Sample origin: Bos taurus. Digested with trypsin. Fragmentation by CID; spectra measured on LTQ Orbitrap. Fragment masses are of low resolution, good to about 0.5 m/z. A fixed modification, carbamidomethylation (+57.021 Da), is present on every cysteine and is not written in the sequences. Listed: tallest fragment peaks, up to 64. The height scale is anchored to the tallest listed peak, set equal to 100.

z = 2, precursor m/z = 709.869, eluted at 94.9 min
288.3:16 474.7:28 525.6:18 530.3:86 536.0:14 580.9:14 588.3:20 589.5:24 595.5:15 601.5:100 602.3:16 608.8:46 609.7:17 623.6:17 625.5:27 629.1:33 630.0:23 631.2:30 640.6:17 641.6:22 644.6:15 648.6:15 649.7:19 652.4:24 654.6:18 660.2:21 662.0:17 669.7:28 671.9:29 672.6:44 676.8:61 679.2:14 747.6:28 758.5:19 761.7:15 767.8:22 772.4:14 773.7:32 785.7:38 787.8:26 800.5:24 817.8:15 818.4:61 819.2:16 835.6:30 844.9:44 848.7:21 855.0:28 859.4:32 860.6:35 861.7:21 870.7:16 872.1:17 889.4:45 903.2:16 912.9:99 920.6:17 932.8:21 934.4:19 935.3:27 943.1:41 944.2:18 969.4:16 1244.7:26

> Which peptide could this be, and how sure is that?
VFEEELAANQIR
P(correct): 99%
Lower-ranked matches: nothing close

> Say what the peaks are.
- 288.3: y2
- 530.3: y4
- 601.5: y5
- 672.6: y6
- 785.7: y7
- 747.6: b6
- 818.4: b7
- 889.4: b8
- 1244.7: b11
- 800.5: b7-H2O
- 602.3: y5 M+1